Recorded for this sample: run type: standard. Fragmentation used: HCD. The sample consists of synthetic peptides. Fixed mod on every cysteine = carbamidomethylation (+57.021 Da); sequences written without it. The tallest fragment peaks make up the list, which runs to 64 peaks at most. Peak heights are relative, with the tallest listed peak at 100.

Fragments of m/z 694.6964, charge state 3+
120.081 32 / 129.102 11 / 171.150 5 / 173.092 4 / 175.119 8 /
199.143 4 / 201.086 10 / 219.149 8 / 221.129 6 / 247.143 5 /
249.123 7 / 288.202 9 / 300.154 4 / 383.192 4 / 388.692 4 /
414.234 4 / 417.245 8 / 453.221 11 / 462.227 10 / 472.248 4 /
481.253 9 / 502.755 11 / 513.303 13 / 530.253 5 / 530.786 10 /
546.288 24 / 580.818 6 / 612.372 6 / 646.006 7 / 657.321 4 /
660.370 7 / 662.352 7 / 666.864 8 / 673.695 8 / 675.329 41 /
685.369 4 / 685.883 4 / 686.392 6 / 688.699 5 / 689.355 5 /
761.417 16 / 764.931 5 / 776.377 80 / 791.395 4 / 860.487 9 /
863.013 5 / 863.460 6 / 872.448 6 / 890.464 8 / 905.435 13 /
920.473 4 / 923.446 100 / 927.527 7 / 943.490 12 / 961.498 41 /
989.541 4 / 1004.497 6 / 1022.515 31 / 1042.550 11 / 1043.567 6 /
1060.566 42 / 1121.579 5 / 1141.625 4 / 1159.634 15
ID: EAVTFKDVAVVFTEEELR (confidence 99%)
Modifications: none
Theoretical neutral mass: 2081.0681 Da
Intensity explained: 80%
Bond coverage: 13 of 17
Neutral mass: 2081.067 Da
Labelled peaks:
y1 +R: 175.119
y2 +L: 288.202
y3 +E: 417.245
y4 +E: 546.288
y5 +E: 675.329
y6 +T: 776.377
y6 2+: 388.692
y7 +F: 923.446
y7 2+: 462.227
y8 +V: 1022.515
y9 +V: 1121.579
b2 +EA: 201.086
b3 +V: 300.154
b7: 791.395
b8 +V: 890.464
b9 +A: 961.498
b9 2+: 481.253
b10 +V: 1060.566
b10 2+: 530.786
b11 +V: 1159.634
y5-H2O: 657.321
y7-H2O: 905.435
y7-H2O 2+: 453.221
y8-H2O: 1004.497
y8-H2O 2+: 502.755
b4-H2O: 383.192
b8-H2O: 872.448
b9-H2O: 943.490
b9-H2O 2+: 472.248
b10-H2O: 1042.550
b11-H2O: 1141.625
a2: 173.092
p-H2O 3+: 688.699
internal-VV-CO: 171.150
internal-VV: 199.143
internal-VF-CO: 219.149
internal-TF-CO: 221.129
internal-VF: 247.143
internal-TF: 249.123
internal-KDVA: 414.234
immonium F: 120.081